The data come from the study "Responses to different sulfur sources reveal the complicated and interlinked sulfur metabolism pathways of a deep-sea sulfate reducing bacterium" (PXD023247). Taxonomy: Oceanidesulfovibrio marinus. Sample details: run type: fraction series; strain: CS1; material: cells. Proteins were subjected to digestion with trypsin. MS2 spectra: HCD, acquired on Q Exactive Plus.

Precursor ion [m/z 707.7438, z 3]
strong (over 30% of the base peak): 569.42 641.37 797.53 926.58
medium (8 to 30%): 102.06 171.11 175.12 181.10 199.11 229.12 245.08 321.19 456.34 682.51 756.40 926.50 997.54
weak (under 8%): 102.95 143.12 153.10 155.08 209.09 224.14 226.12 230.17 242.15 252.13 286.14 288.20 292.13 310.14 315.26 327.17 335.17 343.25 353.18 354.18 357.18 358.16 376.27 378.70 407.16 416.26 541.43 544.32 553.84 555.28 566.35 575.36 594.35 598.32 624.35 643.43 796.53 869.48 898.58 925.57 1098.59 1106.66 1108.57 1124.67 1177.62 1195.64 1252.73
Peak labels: 102.06 = Imm-E | 143.12 = int. GL-CO | 171.11 = int. GL | 175.12 = y1 | 181.10 = int. PT-H2O | 199.11 = int. PT | 226.12 = int. PQ | 229.12 = int. LD | 230.17 = cleaved tag | 242.15 = int. QI | 245.08 = int. DE | 286.14 = int. GLD | 288.20 = y2 | 315.26 = a1 | 321.19 = y5²⁺ | 327.17 = int. PTAG | 343.25 = b1 | 354.18 = int. PQQ | 357.18 = int. AGLD | 358.16 = int. LDE | 378.70 = y6²⁺ | 416.26 = y3 | 456.34 = b2 | 541.43 = a3 | 544.32 = y4 | 555.28 = int. PTAGLD | 569.42 = b3 | 598.32 = y11²⁺ | 624.35 = y5-NH3 | 641.37 = y5 | 682.51 = b4 | 756.40 = y6 | 797.53 = b5 | 869.48 = y7 | 898.58 = a6 | 926.50 = y8 | 926.58 = b6 | 997.54 = y9 | 1098.59 = y10 | 1106.66 = b8-H2O | 1124.67 = b8 | 1177.62 = y11-H2O | 1195.64 = y11 | 1252.73 = b10
Likeliest peptide: [TMT6plex]-LLILDEPTAGLDPQQIR
Match probability: 0.99
Alternative assignments: none found
Mods: a TMT 6/10/11-plex tag on the N-terminus; Intensity explained: 90%; Neutral mass: 2120.210 Da; Order not shown by the fragments: none